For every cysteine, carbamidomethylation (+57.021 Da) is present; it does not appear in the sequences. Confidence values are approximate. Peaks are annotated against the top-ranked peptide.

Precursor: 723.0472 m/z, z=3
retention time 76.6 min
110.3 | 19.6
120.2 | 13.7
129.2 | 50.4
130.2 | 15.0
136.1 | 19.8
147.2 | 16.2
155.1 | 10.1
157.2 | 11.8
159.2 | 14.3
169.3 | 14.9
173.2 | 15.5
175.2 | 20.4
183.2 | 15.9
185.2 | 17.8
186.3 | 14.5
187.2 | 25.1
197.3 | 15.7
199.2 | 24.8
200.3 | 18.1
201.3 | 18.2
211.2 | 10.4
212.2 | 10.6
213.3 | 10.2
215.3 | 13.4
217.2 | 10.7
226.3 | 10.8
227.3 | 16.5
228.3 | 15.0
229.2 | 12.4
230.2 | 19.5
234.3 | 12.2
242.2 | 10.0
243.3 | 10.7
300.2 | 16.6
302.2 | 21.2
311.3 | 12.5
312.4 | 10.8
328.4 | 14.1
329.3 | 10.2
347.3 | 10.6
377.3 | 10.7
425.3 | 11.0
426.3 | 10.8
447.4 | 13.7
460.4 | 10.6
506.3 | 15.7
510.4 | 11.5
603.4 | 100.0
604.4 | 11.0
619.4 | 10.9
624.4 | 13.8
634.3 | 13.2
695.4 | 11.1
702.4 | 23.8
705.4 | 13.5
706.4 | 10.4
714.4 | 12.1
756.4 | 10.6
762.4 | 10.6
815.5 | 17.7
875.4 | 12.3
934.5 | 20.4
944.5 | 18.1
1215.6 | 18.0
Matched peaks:
- 175.2: y1 +R
- 506.3: y4 +MVT
- 603.4: y5 +P
- 302.2: y5²⁺
- 702.4: y6 +V
- 815.5: y7 +L
- 944.5: y8 +E
- 934.5: y17²⁺
- 187.2: b2 +DA
- 300.2: b3 +L
- 619.4: b6 +M[Oxidation]AT
- 756.4: b7 +H
- 157.2: y1-H2O
- 159.2: a2
- 110.3: imm(H)
- 604.4: y5 isotope
Best hit: DALM[Oxidation]ATHPGLTVELVPMVTR
Certainty: very high, 99%
Modified residues: oxidation on M4
Elemental formula: C94H159N25O29S2
Calculated monoisotopic mass: 2166.1177 Da
Precursor error: +1.0 ppm
Backbone bonds with an ion: 10 of 19
Order taken from the database: D1-A2, M4-T6, P8-V12, M17-T19

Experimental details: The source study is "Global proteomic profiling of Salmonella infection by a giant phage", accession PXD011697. Peptides were generated by digestion with trypsin. The instrument in this experiment was Orbitrap Fusion Lumos. Fragment tolerance: 0.5 m/z.